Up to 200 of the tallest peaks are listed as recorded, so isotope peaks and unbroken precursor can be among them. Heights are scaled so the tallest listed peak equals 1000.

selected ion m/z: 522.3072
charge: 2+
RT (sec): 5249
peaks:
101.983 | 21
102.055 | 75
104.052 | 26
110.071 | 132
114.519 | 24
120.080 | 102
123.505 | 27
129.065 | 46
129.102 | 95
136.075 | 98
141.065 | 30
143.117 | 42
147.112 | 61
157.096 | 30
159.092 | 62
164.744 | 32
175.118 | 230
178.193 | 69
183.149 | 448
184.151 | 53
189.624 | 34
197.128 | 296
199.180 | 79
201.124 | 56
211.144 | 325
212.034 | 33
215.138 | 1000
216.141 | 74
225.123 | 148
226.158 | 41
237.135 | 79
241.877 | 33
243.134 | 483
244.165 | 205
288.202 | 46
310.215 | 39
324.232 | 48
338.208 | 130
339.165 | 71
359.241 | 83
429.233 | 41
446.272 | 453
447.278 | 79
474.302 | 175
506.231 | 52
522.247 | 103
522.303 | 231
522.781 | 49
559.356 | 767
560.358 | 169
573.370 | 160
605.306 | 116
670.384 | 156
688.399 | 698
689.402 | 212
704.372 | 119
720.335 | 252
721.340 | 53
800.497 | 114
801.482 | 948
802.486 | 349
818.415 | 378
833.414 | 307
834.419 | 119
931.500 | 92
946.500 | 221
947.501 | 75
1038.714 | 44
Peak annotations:
y1 175.118
y2 288.202
y3 359.241
y4 446.272
y5 559.356
y6 688.399
y7 801.482
b2 243.134
y6-H2O 670.384
b2-H2O 225.123
b3-H2O 338.208
a1 102.055
a2 215.138
int LS 201.124
a2 M+1 216.141
y4 M+1 447.278
y5 M+1 560.358
y6 M+1 689.402
y7 M+1 802.486
Leading candidate: EILELSALR
Conf.: secure
Alternative assignments: none
Modifications: none | Chemical formula: C46H82N12O15 | Monoisotopic mass: 1042.6023 Da | Precursor mass error: -2.3 ppm | Share of listed intensity explained: 53% | Backbone bonds with an ion: 7 of 8 | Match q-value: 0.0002 | Protein: TBC1 domain family member 2B (TBC1D2B, Q9UPU7) | Measured neutral mass: 1042.600 Da

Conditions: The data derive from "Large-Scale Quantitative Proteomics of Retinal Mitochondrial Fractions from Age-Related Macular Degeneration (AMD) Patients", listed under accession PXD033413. The sample originates from Homo sapiens. Sample conditions: material: retinal pigment epithelium, organelle-enriched fraction; clinical group: early AMD (Minnesota Grading System stage 2). The digesting enzyme was trypsin. Note that the instrument was Orbitrap Fusion Lumos.